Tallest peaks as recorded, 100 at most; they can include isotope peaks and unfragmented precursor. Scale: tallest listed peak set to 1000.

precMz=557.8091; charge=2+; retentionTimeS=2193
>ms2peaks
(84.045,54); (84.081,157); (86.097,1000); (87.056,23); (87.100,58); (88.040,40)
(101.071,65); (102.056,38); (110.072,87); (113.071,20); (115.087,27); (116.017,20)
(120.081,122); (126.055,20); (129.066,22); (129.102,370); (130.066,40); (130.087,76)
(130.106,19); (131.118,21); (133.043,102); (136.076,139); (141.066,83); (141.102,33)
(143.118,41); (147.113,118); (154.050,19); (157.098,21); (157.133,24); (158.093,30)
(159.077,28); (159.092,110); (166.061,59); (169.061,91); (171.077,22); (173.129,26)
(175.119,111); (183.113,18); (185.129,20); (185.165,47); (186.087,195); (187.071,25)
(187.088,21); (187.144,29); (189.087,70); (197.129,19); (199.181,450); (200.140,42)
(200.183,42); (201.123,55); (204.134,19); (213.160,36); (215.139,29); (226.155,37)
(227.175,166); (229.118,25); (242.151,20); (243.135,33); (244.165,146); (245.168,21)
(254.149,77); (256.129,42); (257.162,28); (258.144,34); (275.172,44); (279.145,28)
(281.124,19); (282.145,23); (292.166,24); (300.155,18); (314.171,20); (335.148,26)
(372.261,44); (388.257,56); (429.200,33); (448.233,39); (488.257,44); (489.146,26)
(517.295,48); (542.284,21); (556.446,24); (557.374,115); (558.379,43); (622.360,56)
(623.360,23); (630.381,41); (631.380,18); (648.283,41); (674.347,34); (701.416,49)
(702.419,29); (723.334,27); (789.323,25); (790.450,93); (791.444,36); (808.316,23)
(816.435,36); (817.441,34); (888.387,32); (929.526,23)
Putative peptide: ANLDALELQK
Posterior probability: 99%
Bonds covered: 8 of 9; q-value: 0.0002; Source protein: Calx-beta domain-containing protein (RRG08_044589, A0AAE0ZTR9); Species: Elysia crispata; Stretches of unproven order: A1-N2
What each peak is: imm E-H2O 84.05; imm K-NH3 84.08; imm L/I 86.10; imm N 87.06; imm L/I 13C 87.10; imm D 88.04; imm Q 101.07; imm E 102.06; y1-H2O 129.10; y1-NH3 130.09; y1-H2O 13C 130.11; y1 147.11; a2 158.09; b2-NH3 169.06; b2 186.09; y2-H2O 257.16; y2-NH3 258.14; y2 275.17; b3-NH3 282.15; int. LDA 300.16; int. ALE 314.17; y3 388.26; int. DALE 429.20; y4 517.30; y5 630.38; y5 13C 631.38; y6 701.42; y6 13C 702.42; y7 816.44; y7 13C 817.44; y8 929.53

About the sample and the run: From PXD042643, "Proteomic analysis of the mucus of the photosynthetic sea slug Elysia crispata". The sample analysed here came from Elysia crispata. Sample conditions: material: mucus; time: adult. Digest: trypsin. Tandem mass spectra were obtained on Q Exactive by means of HCD fragmentation.